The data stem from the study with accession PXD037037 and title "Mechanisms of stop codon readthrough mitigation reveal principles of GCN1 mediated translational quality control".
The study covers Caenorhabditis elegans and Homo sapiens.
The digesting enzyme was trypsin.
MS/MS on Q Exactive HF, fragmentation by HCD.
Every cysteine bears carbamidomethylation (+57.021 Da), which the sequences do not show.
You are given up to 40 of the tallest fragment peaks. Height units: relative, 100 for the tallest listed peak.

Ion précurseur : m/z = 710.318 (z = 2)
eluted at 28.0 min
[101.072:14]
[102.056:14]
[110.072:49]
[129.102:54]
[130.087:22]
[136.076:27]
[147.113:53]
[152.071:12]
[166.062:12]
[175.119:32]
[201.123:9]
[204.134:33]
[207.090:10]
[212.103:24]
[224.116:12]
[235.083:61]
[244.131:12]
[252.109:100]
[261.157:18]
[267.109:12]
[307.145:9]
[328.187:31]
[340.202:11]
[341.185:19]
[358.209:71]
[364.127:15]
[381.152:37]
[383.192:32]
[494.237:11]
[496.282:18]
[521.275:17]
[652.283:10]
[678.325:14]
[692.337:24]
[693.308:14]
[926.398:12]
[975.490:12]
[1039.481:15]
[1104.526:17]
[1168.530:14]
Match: NHEIEEM[Oxidation]YPNK (99%)
Mods: oxidation on M7
Chemical formula: C60H90N16O22S
Monoisotopic mass: 1418.6136 Da
Bond coverage: 7 of 10
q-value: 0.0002
Source protein: Cytosolic purine 5'-nucleotidase (ntfc-1, Q95X21)
Taxon: Caenorhabditis elegans
Precursor neutral mass: 1418.621 Da
Assignments:
102.06: immonium E
110.07: immonium H
129.10: y1-H2O
130.09: y1-NH3
136.08: immonium Y
147.11: y1
212.10: int. PN
224.12: a2
235.08: b2-NH3
244.13: y2-NH3
252.11: b2
261.16: y2
267.11: int. HE
340.20: y3-H2O
341.19: y3-NH3
358.21: y3
364.13: b3-NH3
381.15: b3
494.24: b4
521.28: y4
926.40: y7
1039.48: y8
1104.53: y9-CH4SO
1168.53: y9